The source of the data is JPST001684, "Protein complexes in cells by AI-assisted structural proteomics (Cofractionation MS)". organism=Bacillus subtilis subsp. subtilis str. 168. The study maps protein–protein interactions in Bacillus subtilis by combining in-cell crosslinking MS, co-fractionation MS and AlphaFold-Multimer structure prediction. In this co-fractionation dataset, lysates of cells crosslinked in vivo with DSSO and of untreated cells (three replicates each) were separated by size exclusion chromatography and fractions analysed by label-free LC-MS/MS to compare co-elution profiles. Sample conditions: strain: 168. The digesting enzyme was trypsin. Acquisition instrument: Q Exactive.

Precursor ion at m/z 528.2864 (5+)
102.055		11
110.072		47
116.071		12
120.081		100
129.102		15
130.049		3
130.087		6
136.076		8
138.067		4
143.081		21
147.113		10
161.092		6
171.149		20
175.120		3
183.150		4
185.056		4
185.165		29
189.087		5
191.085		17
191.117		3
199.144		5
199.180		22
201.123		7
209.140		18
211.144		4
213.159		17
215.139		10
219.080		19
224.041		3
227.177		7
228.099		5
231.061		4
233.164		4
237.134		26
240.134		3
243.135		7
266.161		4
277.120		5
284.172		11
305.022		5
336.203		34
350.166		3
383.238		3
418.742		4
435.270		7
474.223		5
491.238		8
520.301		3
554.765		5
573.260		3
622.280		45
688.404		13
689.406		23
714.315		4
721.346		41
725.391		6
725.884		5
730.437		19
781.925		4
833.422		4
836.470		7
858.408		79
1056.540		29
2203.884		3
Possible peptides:
1. STGDLFEIVLLSGGKGDAFPLHVHK, probability 90%
Modified residues: none; Theoretical neutral mass: 2636.3962 Da; Explained intensity: 30%; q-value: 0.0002; Source protein: Quercetin 2,3-dioxygenase (qdoI, P42106); Precursor neutral mass: 2636.396 Da; Residues the ladder does not order: S1-T2, G3-L5, F6-L10, S12-F19, P20-L21
What each peak is: 147.11 -> y1; 284.17 -> y2; 383.24 -> y3; 520.30 -> y4; 730.44 -> y6; 725.39 -> y14(2+); 781.93 -> y15(2+); 189.09 -> b2; 474.22 -> b5; 129.10 -> y1-H2O; 130.09 -> y1-NH3; 266.16 -> y2-H2O; 228.10 -> b3-H2O; 161.09 -> a2; 102.06 -> immonium E; 110.07 -> immonium H; 120.08 -> immonium F